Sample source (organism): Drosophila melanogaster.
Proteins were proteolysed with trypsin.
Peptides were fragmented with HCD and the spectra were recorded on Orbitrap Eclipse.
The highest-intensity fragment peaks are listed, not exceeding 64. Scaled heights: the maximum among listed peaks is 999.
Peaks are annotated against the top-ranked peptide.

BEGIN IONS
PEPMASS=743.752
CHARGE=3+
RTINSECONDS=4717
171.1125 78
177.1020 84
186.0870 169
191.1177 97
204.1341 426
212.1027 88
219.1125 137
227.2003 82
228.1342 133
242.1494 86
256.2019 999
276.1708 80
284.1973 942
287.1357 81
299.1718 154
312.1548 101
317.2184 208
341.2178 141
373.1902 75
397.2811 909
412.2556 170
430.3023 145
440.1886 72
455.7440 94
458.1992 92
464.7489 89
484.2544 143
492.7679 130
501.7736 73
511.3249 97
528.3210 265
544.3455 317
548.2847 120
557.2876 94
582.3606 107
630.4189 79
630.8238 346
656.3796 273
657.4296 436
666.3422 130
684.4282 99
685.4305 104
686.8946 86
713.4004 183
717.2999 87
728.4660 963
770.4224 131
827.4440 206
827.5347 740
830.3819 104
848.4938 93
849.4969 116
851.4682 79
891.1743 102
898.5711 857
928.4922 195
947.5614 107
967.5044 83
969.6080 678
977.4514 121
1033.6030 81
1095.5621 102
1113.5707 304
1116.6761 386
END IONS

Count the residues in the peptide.
It has 22 residues.

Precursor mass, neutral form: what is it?
Mass (neutral) 2228.234 Da, computed as (m/z − 1.00728) × 3.

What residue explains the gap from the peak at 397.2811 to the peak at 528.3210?
Gap 131.0399: methionine (M), residue mass 131.0405.

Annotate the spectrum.
mz,ion
256.20,a2
728.47,y7
284.20,b2
397.28,b3
898.57,y9
827.53,y8
969.61,y10
657.43,y6
204.13,y2
1116.68,y11
544.35,y5
1113.57,b11
656.38,b5
528.32,b4
317.22,y3
827.44,b8
928.49,b9
713.40,b6
412.26,int(ALNL)
186.09,int(QG)
299.17,int(ALN)
430.30,y4
341.22,int(LNL)
219.11,int(FA)
228.13,int(LN)
770.42,b7
1095.56,b11-H2O
191.12,int(FA-CO)
242.15,int(AAV)
967.50,b10-H2O
287.14,int(TGQ)
851.47,y18++
171.11,b1
373.19,int(LMQ)

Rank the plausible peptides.
- (+57.02)-ILLMQGGGTGQFAAVALNLIGK 85%
- something unlisted 15%

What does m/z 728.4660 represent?
That peak, m/z 728.4660, is y7: the last 7 residues (ALNLIGK), charge 1+.

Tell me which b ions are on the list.
b1, b2, b3, b4, b5, b6, b7, b8, b9 and b11.

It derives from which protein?
Phosphoserine aminotransferase (Psat, Q9VAN0), residues 67 to 88.

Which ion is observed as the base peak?
m/z 256.2019 is labelled a2, which refers to the first 2 residues (IL), charge 1+, minus CO.